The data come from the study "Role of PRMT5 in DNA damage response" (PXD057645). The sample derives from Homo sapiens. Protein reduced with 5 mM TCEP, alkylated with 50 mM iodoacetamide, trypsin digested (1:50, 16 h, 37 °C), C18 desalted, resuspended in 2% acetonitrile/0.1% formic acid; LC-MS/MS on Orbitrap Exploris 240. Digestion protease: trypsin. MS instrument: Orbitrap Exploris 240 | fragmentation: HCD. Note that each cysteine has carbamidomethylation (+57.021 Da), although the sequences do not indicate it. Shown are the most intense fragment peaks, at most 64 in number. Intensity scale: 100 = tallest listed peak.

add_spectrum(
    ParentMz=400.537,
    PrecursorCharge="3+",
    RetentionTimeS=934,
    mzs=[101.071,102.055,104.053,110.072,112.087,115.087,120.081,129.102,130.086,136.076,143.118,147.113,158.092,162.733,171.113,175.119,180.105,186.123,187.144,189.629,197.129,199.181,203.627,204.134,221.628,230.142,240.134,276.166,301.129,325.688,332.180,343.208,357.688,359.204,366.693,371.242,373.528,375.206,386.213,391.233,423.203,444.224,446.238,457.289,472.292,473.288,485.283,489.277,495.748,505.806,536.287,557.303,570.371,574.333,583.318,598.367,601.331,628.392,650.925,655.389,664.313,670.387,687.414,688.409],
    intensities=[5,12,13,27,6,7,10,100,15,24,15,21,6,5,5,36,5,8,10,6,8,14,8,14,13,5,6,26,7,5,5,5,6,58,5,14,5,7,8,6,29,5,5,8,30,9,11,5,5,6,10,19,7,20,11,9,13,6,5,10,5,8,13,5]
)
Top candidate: KKMM[+15.9949]EIM[+15.9949]TR [low]; alternatively KKM[+15.9949]MEIM[+15.9949]TR [low]
The doubt is over which residue is modified.
Protein: Small ribosomal subunit protein eS1 (RPS3A, P61247) | Organism: Homo sapiens | Neutral mass: 1198.589 Da
Assignments under the best match: 102.055: imm(E), 104.053: imm(M), 112.087: imm(R-NH3), 129.102: b2^2+, 158.092: y1-NH3, 175.119: y1, 276.166: y2, 359.204: y3-CH4SO, 423.203: y3, 472.292: y4-CH4SO, 536.287: y4, 601.331: y5-CH4SO, 664.313: b5